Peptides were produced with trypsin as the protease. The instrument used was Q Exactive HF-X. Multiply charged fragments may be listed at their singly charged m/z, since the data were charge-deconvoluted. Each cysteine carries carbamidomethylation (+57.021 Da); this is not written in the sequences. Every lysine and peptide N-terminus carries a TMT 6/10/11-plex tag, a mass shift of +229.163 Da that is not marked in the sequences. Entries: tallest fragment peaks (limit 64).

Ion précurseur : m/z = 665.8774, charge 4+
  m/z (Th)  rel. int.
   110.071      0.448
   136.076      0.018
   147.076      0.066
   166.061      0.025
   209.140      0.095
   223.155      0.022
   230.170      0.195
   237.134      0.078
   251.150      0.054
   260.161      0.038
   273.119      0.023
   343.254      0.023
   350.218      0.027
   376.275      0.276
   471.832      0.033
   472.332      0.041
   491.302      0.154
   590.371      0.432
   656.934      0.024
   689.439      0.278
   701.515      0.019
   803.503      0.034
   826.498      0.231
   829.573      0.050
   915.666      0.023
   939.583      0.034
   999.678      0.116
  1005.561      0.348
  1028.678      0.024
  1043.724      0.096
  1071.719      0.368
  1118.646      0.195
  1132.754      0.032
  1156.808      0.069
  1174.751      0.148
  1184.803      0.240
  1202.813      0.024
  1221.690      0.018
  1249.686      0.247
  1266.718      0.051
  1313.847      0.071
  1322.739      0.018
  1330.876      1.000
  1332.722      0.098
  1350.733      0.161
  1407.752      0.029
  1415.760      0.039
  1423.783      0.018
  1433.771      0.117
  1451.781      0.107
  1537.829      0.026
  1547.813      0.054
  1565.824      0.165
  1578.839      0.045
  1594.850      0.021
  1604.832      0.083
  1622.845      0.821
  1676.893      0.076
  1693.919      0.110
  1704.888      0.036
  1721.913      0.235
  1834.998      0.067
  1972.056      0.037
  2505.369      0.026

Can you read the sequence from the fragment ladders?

Precursor m/z = 665.8774, charge = 4+, neutral mass = 2659.480 Da.

The y ions, taken from the C-terminus, build up from water plus a proton (19.018):
y1 376.275: +357.257 = K(+229.16)
y2 491.302: +115.027 = D
y3 590.371: +99.069 = V
y4 689.439: +99.068 = V
y5 826.498: +137.059 = H
y6 939.583: +113.085 = L/I
Remaining mass between the last y ion and MH+: 1720.90 = a stretch that the mass alone does not identify

The b series is read from the N-terminus and starts from a proton (1.007):
b(n) 803.503: +802.496 = a stretch that the mass alone does not identify
b(n) 1005.561: +202.058 = tentatively A + M, or D + S, order unknown
b(n) 1118.646: +113.085 = L/I
b(n) 1249.686: +131.040 = M
b(n) 1350.733: +101.047 = T
b(n) 1451.781: +101.048 = T
b(n) 1565.824: +114.043 = N
b(n) 1622.845: +57.021 = G
b(n) 1721.913: +99.068 = V
b(n) 1834.998: +113.085 = L/I
b(n) 1972.056: +137.058 = H

So far the sequence reads <802.496><202.058>LMTTNGVLHVVDK, with masses in place of the unread parts. L = Leu or Ile.

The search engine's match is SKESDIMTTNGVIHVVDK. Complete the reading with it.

(tmt)-SK(tmt)E weighs 802.495, for the gap of 802.496.
SD weighs 202.059, for the gap of 202.058.
Whole peptide: calculated 2659.482 Da, measured 2659.480.

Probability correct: 99%
Peaks accounted for:
376.275  y1
491.302  y2
590.371  y3
689.439  y4
826.498  y5
939.583  y6
803.503  b3
1005.561  b5
1118.646  b6
1249.686  b7
1350.733  b8
1451.781  b9
1565.824  b10
1622.845  b11
1721.913  b12
1834.998  b13
1972.056  b14
1332.722  b8-H2O
1433.771  b9-H2O
1547.813  b10-H2O
1604.832  b11-H2O
1704.888  b12-NH3
1221.690  a7
1322.739  a8
1423.783  a9
1537.829  a10
1594.850  a11
1693.919  a12
209.140  internal HV-CO
223.155  internal IH-CO
237.134  internal HV
251.150  internal IH
273.119  internal TNG
350.218  internal VIH
110.071  imm H
230.170  whole tag